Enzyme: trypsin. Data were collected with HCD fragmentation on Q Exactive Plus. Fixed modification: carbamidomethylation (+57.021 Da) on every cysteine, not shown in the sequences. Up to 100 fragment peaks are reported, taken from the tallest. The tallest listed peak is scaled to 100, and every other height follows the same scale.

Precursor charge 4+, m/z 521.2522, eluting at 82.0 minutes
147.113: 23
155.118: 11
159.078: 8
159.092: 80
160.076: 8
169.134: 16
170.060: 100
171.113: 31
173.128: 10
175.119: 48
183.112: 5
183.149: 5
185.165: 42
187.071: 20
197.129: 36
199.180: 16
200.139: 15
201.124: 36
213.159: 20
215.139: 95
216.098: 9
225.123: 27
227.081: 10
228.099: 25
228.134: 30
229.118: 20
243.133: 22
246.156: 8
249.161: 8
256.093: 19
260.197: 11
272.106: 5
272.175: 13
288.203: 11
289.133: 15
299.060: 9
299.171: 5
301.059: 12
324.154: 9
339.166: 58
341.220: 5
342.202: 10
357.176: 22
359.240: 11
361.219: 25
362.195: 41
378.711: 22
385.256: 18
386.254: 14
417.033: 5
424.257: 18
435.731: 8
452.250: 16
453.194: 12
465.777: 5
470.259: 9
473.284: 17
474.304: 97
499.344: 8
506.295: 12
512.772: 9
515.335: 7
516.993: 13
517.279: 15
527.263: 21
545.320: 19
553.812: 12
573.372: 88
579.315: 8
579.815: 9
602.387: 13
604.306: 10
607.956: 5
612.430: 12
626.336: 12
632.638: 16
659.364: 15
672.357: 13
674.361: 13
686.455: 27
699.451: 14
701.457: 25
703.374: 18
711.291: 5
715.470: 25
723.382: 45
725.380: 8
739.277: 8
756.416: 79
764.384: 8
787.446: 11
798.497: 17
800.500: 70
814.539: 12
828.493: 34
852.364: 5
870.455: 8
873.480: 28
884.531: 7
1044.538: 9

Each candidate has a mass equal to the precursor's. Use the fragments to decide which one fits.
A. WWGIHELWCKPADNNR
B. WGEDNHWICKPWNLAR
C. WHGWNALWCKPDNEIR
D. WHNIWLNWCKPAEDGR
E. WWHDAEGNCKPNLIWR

B fits best.

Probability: 99%
Fragment ions: immonium W (159.09) | y1 (175.12) | y2 (246.16) | y3 (359.24) | y6²⁺ (378.71) | y4 (473.28) | precursor-NH3⁴⁺ (516.99) | y9²⁺ (579.32) | y9²⁺ isotope (579.82) | y15³⁺ (632.64) | y5 (659.36) | y10²⁺ (672.36) | b6 (739.28) | y6 (756.42) | y8 (1044.54)